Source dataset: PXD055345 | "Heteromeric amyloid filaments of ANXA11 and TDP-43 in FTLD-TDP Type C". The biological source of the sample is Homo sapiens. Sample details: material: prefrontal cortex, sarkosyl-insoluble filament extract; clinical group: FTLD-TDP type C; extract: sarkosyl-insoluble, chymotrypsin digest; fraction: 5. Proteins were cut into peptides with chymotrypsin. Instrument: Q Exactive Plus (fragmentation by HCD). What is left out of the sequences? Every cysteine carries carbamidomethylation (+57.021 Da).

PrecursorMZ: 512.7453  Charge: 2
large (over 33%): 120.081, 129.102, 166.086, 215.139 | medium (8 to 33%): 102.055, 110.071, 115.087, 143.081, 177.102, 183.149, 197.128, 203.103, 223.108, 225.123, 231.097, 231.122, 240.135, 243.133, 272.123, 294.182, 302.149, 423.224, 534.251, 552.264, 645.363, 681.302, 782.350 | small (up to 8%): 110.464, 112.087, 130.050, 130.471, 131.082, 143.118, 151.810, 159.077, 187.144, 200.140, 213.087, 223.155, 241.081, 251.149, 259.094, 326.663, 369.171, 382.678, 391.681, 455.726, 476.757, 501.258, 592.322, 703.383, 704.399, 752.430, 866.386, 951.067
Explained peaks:
- y1+ +F, 166.086
- y2+ +K, 294.182
- y3+ +E, 423.224
- y4+ +E, 552.264
- y5+ +E, 681.302
- y6+ +T, 782.350
- y6++, 391.681
- b2+ +EL, 243.133
- y4-H2O+, 534.251
- y6-H2O++, 382.678
- b2-H2O+, 225.123
- a1+, 102.055
- a2+, 215.139
- F immonium, 120.081
Sequences that fit:
#1 ELTEEEKF - 99%
Calculated mass: 1023.4761 Da
Mass error: -0.0 ppm
Residues whose order the peaks leave open: E1-L2